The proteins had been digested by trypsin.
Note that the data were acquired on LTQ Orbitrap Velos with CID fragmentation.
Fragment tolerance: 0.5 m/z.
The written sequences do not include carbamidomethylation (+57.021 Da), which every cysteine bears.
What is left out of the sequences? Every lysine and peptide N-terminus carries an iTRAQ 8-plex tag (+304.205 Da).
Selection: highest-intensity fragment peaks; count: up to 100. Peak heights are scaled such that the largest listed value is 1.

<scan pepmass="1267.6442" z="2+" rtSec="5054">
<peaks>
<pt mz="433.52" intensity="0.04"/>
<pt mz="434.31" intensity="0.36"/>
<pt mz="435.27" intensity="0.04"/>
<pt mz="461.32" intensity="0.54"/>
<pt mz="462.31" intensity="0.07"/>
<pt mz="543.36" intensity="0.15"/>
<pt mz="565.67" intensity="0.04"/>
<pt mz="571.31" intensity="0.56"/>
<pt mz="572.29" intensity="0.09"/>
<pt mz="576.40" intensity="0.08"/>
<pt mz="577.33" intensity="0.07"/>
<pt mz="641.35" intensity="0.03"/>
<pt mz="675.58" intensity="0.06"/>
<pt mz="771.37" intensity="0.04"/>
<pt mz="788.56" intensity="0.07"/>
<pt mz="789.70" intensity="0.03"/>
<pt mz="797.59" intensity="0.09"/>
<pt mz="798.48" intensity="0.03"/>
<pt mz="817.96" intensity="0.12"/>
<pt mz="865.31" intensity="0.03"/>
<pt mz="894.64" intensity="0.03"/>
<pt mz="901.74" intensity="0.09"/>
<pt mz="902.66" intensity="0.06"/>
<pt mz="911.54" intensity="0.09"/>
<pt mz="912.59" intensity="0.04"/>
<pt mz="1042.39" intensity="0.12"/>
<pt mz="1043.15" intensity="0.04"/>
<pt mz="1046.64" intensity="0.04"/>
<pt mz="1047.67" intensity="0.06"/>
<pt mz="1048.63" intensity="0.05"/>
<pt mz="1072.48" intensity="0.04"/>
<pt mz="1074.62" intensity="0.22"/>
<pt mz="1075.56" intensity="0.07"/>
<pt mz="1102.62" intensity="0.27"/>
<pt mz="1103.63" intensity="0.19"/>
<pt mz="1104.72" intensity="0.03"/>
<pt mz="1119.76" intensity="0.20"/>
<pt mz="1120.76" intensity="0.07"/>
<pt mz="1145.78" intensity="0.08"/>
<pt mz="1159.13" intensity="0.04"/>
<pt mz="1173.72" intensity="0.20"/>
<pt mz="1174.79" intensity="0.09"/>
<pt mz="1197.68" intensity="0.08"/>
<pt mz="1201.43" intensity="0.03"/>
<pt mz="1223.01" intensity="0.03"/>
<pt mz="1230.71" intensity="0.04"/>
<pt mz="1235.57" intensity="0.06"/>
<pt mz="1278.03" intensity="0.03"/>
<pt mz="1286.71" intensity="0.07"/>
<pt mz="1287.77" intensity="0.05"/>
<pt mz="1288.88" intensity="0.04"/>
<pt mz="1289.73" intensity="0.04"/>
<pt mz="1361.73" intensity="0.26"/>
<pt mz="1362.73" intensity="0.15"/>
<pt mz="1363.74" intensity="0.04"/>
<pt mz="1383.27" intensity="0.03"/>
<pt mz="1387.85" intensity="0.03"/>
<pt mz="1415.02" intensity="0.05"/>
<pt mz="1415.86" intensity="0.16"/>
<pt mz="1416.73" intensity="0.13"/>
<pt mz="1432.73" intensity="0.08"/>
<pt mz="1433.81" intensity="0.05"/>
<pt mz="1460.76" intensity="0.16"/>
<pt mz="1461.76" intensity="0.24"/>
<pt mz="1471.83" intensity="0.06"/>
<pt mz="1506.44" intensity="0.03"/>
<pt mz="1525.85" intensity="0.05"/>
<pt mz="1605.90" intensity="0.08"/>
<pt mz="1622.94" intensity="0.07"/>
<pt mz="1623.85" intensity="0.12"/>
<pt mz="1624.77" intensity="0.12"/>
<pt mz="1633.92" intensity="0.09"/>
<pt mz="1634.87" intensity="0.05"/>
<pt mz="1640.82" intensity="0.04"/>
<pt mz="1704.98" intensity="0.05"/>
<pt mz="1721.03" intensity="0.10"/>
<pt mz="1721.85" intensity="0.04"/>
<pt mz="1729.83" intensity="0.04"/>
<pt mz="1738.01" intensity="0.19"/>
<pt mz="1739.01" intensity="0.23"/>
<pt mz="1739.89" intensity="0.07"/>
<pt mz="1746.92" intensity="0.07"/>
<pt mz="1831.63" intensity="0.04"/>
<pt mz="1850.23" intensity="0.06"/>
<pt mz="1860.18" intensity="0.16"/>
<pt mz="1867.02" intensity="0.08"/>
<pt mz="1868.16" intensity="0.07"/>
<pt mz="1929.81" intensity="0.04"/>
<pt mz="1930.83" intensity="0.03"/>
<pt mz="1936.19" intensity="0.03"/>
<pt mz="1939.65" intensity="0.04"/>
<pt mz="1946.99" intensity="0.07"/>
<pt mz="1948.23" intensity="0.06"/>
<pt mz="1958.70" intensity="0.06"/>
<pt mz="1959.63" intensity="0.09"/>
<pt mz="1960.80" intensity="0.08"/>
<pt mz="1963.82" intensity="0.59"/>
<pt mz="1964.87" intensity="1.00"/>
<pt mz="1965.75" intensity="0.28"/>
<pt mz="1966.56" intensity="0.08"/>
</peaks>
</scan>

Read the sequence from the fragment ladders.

The 2+ precursor at m/z 1267.6442 corresponds to a neutral mass of 2533.274 Da.

Beginning at water plus a proton (19.018), read the y ions from the C-terminus:
y? 461.32: +442.30 = a gap that this step does not resolve
y? 576.40: +115.08 = D
y? 675.58: +99.18 = V
y? 788.56: +112.98 = L/I
y? 901.74: +113.18 = L/I
y? 1119.76: +218.02 = possibly A + F, or A + M(+15.99), or M + S
y? 1361.73: +241.97 = possibly E + L/I, or N + Q
y? 1460.76: +99.03 = V
y? 1623.85: +163.09 = Y
y? 1738.01: +114.16 = N
y? 1867.02: +129.01 = E
y? 1963.82: +96.80 = P
Whole peptide (MH+) minus the last y ion: 570.46 = possibly E + H, after taking off the terminal +304.21

Reading from the N-terminal end, the b series starts at a proton (1.007):
b1 434.31: +433.30 = E with the terminal +304.21
b2 571.31: +137.00 = H
b4 797.59: +226.28 = possibly E + P, or L/I + L/I
b5 911.54: +113.95 = N
b6 1074.62: +163.08 = Y
b7 1173.72: +99.10 = V
b8 1286.71: +112.99 = L/I
b9 1415.86: +129.15 = E
b? 1633.92: +218.06 = possibly A + F, or A + M(+15.99), or M + S
b? 1746.92: +113.00 = L/I
b? 1860.18: +113.26 = L/I

The steps fix EHPENYVLE{218.06}LLVD{442.30}, where a mass stands for residues that they leave open. L is written for L/I.

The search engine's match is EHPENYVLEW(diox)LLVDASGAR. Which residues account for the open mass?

W(diox) weighs 218.069, for the gap of 218.06.
ASGAR weighs 442.229, for the gap of 442.30.
Its calculated mass is 2533.276 Da, and the precursor gives 2533.274.

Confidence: 90%
Peak annotations: {"461.32": "y5", "576.40": "y6", "675.58": "y7", "788.56": "y8", "901.74": "y9", "1119.76": "y10", "1361.73": "y12", "1460.76": "y13", "1623.85": "y14", "1738.01": "y15", "1867.02": "y16", "1963.82": "y17", "434.31": "b1", "571.31": "b2", "797.59": "b4", "911.54": "b5", "1074.62": "b6", "1173.72": "b7", "1286.71": "b8", "1415.86": "b9", "1633.92": "b10", "1746.92": "b11", "1860.18": "b12", "771.37": "y8-NH3", "1102.62": "y10-NH3", "1230.71": "y11-H2O", "1721.03": "y15-NH3", "1946.99": "y17-NH3", "894.64": "b5-NH3", "1729.83": "b11-NH3", "543.36": "a2", "1046.64": "a6", "1387.85": "a9", "1605.90": "y14-H2O or a10", "435.27": "b1 iso1", "462.31": "y5 iso1", "572.29": "b2 iso1", "789.70": "y8 iso1", "798.48": "b4 iso1", "902.66": "y9 iso1", "912.59": "b5 iso1", "1075.56": "b6 iso1", "1103.63": "y10-NH3 iso1", "1120.76": "y10 iso1", "1174.79": "b7 iso1", "1287.77": "b8 iso1", "1362.73": "y12 iso1", "1416.73": "b9 iso1", "1624.77": "y14 iso1", "1634.87": "b10 iso1", "1721.85": "y15-NH3 iso1", "1739.01": "y15 iso1", "1868.16": "y16 iso1"}